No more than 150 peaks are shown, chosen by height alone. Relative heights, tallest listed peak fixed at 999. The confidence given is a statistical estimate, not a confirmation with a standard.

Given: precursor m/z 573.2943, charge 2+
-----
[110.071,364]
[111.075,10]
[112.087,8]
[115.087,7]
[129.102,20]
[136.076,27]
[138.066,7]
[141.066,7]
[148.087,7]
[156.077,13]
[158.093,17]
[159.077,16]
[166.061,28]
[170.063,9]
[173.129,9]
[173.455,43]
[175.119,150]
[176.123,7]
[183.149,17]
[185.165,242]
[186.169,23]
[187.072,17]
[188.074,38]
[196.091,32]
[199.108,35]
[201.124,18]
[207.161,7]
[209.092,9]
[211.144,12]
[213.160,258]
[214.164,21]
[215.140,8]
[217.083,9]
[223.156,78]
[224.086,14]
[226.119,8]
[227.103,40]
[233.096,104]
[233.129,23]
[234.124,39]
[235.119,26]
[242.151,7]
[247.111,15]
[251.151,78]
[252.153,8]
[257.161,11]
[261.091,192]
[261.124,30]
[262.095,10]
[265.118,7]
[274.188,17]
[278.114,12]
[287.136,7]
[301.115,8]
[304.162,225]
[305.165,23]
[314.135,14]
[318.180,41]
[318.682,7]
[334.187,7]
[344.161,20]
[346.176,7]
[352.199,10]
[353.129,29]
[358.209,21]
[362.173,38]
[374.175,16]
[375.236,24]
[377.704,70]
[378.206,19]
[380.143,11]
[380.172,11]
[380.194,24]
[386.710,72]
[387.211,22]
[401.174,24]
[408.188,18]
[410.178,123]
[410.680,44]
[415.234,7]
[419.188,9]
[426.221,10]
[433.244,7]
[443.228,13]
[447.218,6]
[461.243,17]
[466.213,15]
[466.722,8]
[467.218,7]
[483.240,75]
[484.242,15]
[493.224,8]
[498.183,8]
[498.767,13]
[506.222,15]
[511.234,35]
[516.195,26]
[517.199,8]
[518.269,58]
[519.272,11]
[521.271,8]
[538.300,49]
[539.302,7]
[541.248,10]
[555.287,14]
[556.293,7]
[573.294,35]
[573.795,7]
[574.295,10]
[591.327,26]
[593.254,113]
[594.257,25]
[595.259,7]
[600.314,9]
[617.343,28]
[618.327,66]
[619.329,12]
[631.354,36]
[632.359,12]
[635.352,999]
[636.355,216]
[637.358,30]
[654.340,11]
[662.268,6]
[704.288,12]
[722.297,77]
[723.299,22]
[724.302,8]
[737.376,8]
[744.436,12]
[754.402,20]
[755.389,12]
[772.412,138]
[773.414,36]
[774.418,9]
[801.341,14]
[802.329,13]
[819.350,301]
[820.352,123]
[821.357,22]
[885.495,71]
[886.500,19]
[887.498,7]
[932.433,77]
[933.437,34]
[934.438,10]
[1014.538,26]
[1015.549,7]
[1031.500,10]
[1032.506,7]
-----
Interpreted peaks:
m/z 175.119: y1
m/z 274.188: y2
m/z 375.236: y3
m/z 538.300: y4
m/z 635.352: y5
m/z 318.180: y5²⁺
m/z 772.412: y6
m/z 386.710: y6²⁺
m/z 885.495: y7
m/z 1014.538: y8
m/z 261.091: b2
m/z 374.175: b3
m/z 511.234: b4
m/z 158.093: y1-NH3
m/z 257.161: y2-NH3
m/z 358.209: y3-NH3
m/z 521.271: y4-NH3
m/z 617.343: y5-H2O
m/z 618.327: y5-NH3
m/z 754.402: y6-H2O
m/z 755.389: y6-NH3
m/z 377.704: y6-H2O²⁺
m/z 498.767: y8-H2O²⁺
m/z 493.224: b4-H2O
m/z 233.096: a2
m/z 346.176: a3
m/z 483.240: a4
m/z 573.294: precursor²⁺
m/z 173.129: internal-TV-CO
m/z 201.124: internal-TV
m/z 223.156: internal-LH-CO
m/z 233.129: internal-PY-CO
m/z 235.119: internal-HP
m/z 251.151: internal-LH
m/z 261.124: internal-PY
m/z 265.118: internal-YT
m/z 344.161: internal-PYT-H2O
m/z 362.173: internal-PYT
m/z 380.194: internal-ELH
m/z 461.243: internal-PYTV
m/z 110.071: H immonium
m/z 112.087: R-NH3 immonium
m/z 136.076: Y immonium
m/z 111.075: H immonium isotope
m/z 176.123: y1 isotope
m/z 252.153: internal-LH isotope
m/z 262.095: b2 isotope
m/z 318.682: y5²⁺ isotope
m/z 378.206: y6-H2O²⁺ isotope
m/z 387.211: y6²⁺ isotope
m/z 484.242: a4 isotope
m/z 539.302: y4 isotope
m/z 573.795: precursor²⁺ isotope
m/z 574.295: precursor²⁺ 2nd isotope
m/z 619.329: y5-NH3 isotope
m/z 636.355: y5 isotope
m/z 637.358: y5 2nd isotope
m/z 773.414: y6 isotope
m/z 774.418: y6 2nd isotope
m/z 886.500: y7 isotope
m/z 887.498: y7 2nd isotope
m/z 1015.549: y8 isotope
Sequence: MELHPYTVR
Estimated confidence: 0.99
Chemical formula: C51H80N14O14S
Precursor mass error: +3.6 ppm
Share of listed intensity explained: 56%
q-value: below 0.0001
Source protein: glycerophosphodiester phosphodiesterase (glpQ, D5REY0)
Observed mass: 1144.574 Da
Residues the ladder does not order: none

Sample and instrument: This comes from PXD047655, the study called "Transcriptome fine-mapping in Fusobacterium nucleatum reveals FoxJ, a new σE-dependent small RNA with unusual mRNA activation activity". The origin of the sample is Fusobacterium nucleatum subsp. nucleatum ATCC 23726. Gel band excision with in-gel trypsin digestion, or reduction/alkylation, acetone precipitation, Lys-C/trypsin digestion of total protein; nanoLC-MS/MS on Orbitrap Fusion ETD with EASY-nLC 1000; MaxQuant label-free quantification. Conditions of this sample: strain: ATCC 23726; material: cells; genome: NZ_CP028109.1. The enzyme used for digestion was trypsin. Fragment spectra were generated by HCD and measured on Orbitrap Fusion.